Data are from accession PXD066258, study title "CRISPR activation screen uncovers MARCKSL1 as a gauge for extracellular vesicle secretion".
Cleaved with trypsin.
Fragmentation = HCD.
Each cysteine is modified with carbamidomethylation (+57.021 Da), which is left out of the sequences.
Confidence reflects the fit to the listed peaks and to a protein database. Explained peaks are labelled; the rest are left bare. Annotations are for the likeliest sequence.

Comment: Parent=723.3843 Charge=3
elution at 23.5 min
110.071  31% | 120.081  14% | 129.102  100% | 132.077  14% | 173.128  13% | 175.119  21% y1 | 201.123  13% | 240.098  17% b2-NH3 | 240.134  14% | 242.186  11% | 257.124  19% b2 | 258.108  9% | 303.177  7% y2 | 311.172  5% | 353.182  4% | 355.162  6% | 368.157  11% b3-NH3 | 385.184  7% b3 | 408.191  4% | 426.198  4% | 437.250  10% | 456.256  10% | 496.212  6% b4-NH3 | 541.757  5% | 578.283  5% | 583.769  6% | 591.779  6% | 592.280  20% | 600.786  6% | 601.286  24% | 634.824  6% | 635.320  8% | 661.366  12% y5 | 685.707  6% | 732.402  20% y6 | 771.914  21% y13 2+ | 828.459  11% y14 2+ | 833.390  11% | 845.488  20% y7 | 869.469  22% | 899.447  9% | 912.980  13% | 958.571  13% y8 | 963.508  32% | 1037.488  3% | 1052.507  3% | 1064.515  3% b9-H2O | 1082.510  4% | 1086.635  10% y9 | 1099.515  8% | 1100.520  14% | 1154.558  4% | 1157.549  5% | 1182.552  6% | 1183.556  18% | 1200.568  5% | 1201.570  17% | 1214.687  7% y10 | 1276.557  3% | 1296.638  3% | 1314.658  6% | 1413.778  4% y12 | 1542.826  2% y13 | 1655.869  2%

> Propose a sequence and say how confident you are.
QQQQIEAQQQLLATKEQR - 0.99

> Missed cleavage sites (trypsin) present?
1, after K15.

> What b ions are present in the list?
b2 and b3.

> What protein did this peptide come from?
Apoptosis-stimulating of p53 protein 2 (TP53BP2, Q13625), residues 138 to 155.